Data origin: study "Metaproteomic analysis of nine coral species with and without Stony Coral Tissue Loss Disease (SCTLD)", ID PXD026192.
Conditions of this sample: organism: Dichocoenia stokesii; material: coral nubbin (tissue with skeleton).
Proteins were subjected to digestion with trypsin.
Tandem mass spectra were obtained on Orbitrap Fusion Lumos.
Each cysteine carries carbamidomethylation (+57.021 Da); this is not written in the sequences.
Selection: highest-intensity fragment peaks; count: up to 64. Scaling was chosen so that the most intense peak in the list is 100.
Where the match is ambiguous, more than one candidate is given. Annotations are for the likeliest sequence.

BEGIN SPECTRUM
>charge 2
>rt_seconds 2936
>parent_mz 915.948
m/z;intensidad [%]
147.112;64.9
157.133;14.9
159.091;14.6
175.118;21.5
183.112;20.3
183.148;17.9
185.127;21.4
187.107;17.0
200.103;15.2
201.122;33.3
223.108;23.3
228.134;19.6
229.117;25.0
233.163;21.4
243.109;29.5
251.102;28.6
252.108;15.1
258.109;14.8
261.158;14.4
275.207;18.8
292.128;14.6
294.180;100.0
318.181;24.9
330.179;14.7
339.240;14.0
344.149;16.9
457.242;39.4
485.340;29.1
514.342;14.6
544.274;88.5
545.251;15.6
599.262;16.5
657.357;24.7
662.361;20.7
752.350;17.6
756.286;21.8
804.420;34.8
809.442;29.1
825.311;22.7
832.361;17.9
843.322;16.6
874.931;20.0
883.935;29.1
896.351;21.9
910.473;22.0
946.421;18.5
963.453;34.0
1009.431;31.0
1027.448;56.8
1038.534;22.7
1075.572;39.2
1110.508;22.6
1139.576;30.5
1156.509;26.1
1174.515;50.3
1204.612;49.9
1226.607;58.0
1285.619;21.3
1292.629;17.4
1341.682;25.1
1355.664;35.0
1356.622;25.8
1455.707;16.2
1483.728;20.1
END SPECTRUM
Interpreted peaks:
mz,ion
175.118,y(1)
662.361,y(6)
809.442,y(7)
910.473,y(8)
1038.534,y(9)
1139.576,y(10)
1226.607,y(11)
1355.664,y(12)
1483.728,y(13)
185.127,b(2)
330.179,b(3)-H2O
157.133,a(2)
Top hit: IAYQESTQTFGVISMR (very likely, 90%)